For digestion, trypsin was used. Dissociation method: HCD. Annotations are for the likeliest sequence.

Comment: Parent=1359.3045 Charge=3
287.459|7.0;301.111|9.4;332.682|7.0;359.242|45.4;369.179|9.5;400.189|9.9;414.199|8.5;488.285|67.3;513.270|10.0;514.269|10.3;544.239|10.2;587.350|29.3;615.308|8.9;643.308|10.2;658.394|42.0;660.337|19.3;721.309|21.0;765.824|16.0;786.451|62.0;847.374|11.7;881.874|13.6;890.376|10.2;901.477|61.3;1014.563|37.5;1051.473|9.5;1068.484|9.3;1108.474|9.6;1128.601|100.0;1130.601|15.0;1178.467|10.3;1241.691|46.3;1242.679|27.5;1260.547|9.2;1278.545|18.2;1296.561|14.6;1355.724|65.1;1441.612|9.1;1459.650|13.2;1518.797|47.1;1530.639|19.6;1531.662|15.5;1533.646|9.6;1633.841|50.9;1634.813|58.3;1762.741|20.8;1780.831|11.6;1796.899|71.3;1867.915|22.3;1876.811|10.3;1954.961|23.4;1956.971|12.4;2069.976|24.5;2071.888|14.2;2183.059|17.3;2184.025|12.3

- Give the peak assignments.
  1128.601 is y10; 1796.899 is y15; 488.285 is y4; 1355.724 is y12; 786.451 is y7; 901.477 is y8; 1633.841 is y14; 1518.797 is y13; 1241.691 is y11; 359.242 is y3; 658.394 is y6; 1014.563 is y9; 587.350 is y5; 2069.976 is y18; 1954.961 is y17; 1867.915 is y16; 1762.741 is b17-H2O; 1530.639 is b15; 660.337 is b6; 1278.545 is b13-H2O; 2183.059 is y19; 1296.561 is b13; 1178.467 is b12-NH3; 1876.811 is b18-NH3; 890.376 is b8-NH3; 643.308 is b6-NH3; 513.270 is b5; 400.189 is b4; 1108.474 is b11; 1441.612 is b14-H2O; 414.199 is EGNL internal

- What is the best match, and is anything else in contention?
  * VEGNLFSC(+57.02)GSGSTYAYSILDSAYDYNLNLDQAVELAR (confidence 0.99)

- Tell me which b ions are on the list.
  b4, b5, b6, b11, b13 and b15.

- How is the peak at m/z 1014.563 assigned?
  m/z: 1014.563 | Ion: y9 | Description: the last 9 residues (LDQAVELAR), charge 1+